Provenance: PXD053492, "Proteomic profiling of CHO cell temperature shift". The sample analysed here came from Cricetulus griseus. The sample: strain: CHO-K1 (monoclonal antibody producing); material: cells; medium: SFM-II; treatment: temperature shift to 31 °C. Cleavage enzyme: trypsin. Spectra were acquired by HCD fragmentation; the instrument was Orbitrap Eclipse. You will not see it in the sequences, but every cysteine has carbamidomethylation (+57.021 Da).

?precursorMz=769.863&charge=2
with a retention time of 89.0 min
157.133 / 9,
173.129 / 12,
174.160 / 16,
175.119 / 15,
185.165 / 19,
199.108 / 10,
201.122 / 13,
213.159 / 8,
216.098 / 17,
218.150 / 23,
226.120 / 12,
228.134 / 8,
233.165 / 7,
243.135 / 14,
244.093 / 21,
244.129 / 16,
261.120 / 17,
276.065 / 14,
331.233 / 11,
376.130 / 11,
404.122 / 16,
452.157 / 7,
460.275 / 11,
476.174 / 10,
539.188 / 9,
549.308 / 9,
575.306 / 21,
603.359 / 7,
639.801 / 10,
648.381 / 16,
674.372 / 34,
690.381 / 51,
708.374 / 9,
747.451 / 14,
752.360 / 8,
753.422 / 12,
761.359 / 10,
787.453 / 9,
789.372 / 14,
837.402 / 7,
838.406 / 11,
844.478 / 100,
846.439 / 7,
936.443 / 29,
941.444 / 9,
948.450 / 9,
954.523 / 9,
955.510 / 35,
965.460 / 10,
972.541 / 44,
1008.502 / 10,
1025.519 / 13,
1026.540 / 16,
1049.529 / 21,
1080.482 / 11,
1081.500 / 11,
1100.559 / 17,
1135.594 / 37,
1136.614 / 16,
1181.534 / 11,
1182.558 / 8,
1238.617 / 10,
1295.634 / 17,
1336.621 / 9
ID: AGDCYQGLVDELAK
Reliability: 99%
Modifications: only the fixed ones; Formula: C65H103N17O24S; Calculated mass: 1537.7083 Da; Explained intensity: 50%; Backbone bonds with an ion: 10 of 13; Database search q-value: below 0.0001; Source protein: Ras GTPase-activating-like protein IQGAP3 isoform X1 (Iqgap3, A0A9J7J4X4); Neutral mass: 1537.711 Da
Peak annotations:
ion	m/z
y2	218.150
y3	331.233
y4	460.275
y5	575.306
y6	674.372
y7	787.453
y8	844.478
y9	972.541
y10	1135.594
y11	1295.634
b3	244.093
b4	404.122
y2-NH3	201.122
y9-H2O	954.523
y9-NH3	955.510
y11-NH3²⁺	639.801
a3	216.098
a4	376.130
precursor-NH3²⁺	761.359
internal LV-CO	185.165
internal LV	213.159
internal EL	243.135
internal DC	276.065
internal CYQ	452.157